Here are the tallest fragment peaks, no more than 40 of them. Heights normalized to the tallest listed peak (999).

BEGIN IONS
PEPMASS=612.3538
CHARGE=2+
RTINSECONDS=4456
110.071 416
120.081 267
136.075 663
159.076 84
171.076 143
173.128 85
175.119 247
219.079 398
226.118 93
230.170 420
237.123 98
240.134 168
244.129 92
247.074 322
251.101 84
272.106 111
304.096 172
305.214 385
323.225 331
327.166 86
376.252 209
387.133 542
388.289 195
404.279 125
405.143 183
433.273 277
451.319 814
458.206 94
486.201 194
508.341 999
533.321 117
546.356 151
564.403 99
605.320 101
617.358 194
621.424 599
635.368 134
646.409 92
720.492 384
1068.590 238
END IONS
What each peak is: 451.319 is y1 +K(tmtpro), 508.341 is y2 +G, 621.424 is y3 +L, 720.492 is y4 +V, 247.074 is b2 +DM, 304.096 is b3 +G, 405.143 is b4 +T, 387.133 is b4-H2O, 486.201 is b5-H2O, 219.079 is a2, 159.076 is int(GT), 305.214 is tag ion
Top candidate: DMGTVVLGK(tmtpro), 0.99
Mods: a TMTpro tag on K9 | Molecular formula: C47[13C]7H95N11[15N]2O16S | Explained intensity: 49% | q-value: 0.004 | Residues whose order the peaks leave open: D1-M2

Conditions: The sample is from Mus musculus. The sample: material: chondrocytes; extract: total protein (unenriched); fraction: 01. The peptides come from proteins digested with trypsin. MS used: Orbitrap Fusion Lumos.